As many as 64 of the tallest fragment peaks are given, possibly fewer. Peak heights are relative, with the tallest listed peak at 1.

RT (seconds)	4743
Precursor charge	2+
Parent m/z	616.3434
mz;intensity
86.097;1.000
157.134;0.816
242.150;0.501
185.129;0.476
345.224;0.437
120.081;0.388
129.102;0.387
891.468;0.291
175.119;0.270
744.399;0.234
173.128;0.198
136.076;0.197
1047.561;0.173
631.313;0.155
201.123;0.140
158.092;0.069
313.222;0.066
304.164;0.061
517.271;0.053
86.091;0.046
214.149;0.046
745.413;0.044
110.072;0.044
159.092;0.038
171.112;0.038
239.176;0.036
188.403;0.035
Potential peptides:
- AIGVFLNGDGIR [very strong, 99%]
Mods: none
Formula: C55H90N16O16
Error: +0.1 ppm
Measured neutral mass: 1230.672 Da
Order not shown by the fragments: A1-I2, G8-D9, G10-I11
Identified fragments: 86.097 immonium L/I, 120.081 immonium F, 157.134 a2, 158.092 y1-NH3, 171.112 internal IG, 175.119 y1, 185.129 b2, 242.150 b3, 304.164 internal GVF, 345.224 y3, 517.271 y5, 631.313 y6, 744.399 y7, 891.468 y8, 1047.561 y10

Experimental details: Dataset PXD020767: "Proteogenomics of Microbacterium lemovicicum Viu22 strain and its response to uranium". Taxonomy: Microbacterium sp. LEw-1055. Sample details: strain: Viu22. Cleaved with trypsin. Spectra were acquired on Q Exactive HF.